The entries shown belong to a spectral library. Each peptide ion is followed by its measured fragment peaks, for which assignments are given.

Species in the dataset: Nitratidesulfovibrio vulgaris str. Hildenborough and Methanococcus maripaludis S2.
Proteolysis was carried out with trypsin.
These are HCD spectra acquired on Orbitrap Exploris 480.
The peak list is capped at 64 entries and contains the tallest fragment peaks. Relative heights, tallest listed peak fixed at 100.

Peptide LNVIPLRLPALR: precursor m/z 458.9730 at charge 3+
(120.081, 1)
(129.103, 1)
(136.076, 2)
(141.103, 1)
(158.093, 1) y_1-NH3
(175.120, 10) y_1
(183.114, 8)
(183.150, 1)
(185.165, 3)
(186.125, 3) int NV-CO
(200.140, 4) a_2
(211.109, 6) b_2-NH3
(214.120, 4) int NV
(228.106, 1)
(228.135, 27) b_2
(246.092, 2)
(282.182, 10) int LPA
(310.177, 2) b_3-NH3
(312.544, 1)
(327.204, 8) b_3
(345.160, 2)
(346.165, 3)
(367.245, 1) int PLR
(395.267, 11) int LPAL
(419.787, 1) y_7(2+)
(456.298, 4) y_4
(468.313, 100) y_8(2+)
(468.728, 1)
(516.344, 2) y_9-NH3(2+)
(524.856, 44) y_9(2+)
(525.258, 1)
(569.379, 3) y_5
(574.390, 76) y_10(2+)
(579.383, 2)
(614.386, 2)
(622.897, 8) y_11-NH3(2+)
(631.412, 79) y_11(2+)
(636.898, 2)
(648.420, 1) int PLRLPA
(708.452, 2) y_6-NH3
(761.506, 3)
(779.521, 1)
(821.541, 2) y_7-NH3
(918.590, 8) y_8-NH3
(935.622, 2) y_8
(973.661, 1)
(1087.704, 2) b_10
Confidence: 0.99